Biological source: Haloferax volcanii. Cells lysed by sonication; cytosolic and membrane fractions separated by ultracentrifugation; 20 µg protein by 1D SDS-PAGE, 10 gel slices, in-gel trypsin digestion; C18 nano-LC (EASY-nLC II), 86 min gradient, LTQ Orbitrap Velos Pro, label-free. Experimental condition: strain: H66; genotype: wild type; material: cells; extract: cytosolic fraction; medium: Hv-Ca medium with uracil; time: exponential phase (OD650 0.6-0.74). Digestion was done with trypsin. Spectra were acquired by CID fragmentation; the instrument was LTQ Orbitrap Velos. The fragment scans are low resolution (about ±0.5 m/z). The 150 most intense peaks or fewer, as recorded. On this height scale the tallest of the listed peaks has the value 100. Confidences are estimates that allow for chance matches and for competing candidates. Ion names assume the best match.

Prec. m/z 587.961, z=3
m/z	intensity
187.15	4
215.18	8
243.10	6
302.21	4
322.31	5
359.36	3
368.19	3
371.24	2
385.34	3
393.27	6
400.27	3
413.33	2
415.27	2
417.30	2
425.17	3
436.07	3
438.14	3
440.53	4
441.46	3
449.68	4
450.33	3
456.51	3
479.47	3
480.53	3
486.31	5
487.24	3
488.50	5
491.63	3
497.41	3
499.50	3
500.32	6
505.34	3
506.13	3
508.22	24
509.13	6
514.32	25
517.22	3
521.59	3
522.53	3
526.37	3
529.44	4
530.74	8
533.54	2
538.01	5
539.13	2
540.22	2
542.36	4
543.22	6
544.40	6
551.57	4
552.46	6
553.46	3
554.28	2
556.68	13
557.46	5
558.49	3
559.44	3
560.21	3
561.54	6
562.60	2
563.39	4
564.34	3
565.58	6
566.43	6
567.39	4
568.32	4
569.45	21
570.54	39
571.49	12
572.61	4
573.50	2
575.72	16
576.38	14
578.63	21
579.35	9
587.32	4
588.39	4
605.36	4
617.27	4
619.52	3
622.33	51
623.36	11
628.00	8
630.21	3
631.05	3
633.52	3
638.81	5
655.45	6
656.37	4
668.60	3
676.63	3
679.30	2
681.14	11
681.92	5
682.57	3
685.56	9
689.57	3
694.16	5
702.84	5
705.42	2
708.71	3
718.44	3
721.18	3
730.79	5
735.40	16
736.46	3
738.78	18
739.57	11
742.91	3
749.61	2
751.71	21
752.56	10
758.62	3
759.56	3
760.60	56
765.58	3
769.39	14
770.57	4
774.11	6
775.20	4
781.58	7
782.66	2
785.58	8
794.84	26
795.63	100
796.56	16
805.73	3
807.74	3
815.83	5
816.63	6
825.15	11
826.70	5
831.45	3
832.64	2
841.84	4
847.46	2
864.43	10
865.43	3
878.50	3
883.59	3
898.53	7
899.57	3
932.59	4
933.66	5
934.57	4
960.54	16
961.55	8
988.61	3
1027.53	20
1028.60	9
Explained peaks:
393.27,y3
508.22,y4
622.33,y5
735.40,y6
864.43,y7
760.60,y13++
825.15,y14++
243.10,b2
486.31,b4
769.39,b7
898.53,b8
1027.53,b9
514.32,b9++
570.54,b10++
685.56,b12++
794.84,b14++
509.13,y4 13C
623.36,y5 13C
736.46,y6 13C
770.57,b7 13C
865.43,y7 13C
899.57,b8 13C
1028.60,b9 13C
Likeliest peptide: LEDKPSVEEINDAFR
Confidence: very high
Mods: none | Taxon: Haloferax volcanii | Observed mass: 1760.861 Da | Residues whose order the peaks leave open: D3-K4, P5-V7, A13-F14